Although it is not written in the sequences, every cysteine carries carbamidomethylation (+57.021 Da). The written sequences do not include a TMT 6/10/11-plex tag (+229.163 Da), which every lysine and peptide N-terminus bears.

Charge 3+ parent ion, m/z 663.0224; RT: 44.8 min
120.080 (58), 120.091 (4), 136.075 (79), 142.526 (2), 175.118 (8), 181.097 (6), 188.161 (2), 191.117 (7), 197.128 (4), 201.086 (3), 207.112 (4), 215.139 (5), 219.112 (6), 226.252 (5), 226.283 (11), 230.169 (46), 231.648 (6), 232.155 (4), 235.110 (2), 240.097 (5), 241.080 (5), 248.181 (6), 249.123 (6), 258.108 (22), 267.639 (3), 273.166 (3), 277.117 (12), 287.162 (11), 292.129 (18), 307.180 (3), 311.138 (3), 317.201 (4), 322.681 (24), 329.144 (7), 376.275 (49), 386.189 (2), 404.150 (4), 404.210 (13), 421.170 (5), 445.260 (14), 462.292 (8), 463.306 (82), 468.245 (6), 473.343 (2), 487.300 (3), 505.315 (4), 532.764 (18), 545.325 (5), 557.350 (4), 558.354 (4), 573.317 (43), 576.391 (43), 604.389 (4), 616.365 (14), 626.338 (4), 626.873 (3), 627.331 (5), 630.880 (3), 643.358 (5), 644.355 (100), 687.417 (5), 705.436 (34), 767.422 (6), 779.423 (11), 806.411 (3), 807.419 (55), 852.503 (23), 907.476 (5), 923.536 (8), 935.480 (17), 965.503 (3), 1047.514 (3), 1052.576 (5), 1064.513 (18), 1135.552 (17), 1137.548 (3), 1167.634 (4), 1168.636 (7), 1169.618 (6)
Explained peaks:
376.28 → y1
463.31 → y2
232.16 → y2 2+
576.39 → y3
705.44 → y4
852.50 → y5
923.54 → y6
1052.58 → y7
317.20 → b1
445.26 → b2
573.32 → b3
644.36 → b4
807.42 → b5
935.48 → b6
1064.51 → b7
1135.55 → b8
687.42 → y4-H2O
626.34 → b4-H2O
627.33 → b4-NH3
545.33 → a3
779.42 → a5
907.48 → a6
191.12 → internal AF-CO
201.09 → internal EA
219.11 → internal AF
240.10 → internal QE-H2O
249.12 → internal FE-CO
258.11 → internal QE
277.12 → internal FE
292.13 → internal YQ
329.14 → internal QEA
421.17 → internal YQE
120.08 → Imm-F
136.08 → Imm-Y
230.17 → intact tag
Leading candidate: SQQAYQEAFEISK
Probability correct: 99%
Modifications: only the fixed ones
Formula: C83[13C]8H141N19[15N]2O28
Mass error: -0.5 ppm
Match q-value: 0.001
Precursor neutral mass: 1986.045 Da
Termini: one end was not made by the enzyme
Stretches of unproven order: none

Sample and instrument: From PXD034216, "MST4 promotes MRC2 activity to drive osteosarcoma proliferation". Sample species: Homo sapiens. Recorded for this sample: strain: SaOS-2; material: osteosarcoma cells; tmt mix: MST4 overexpression and empty vector control, three replicates each. Proteins were cut into peptides with trypsin. Fragmentation by HCD; spectra measured on Orbitrap Fusion.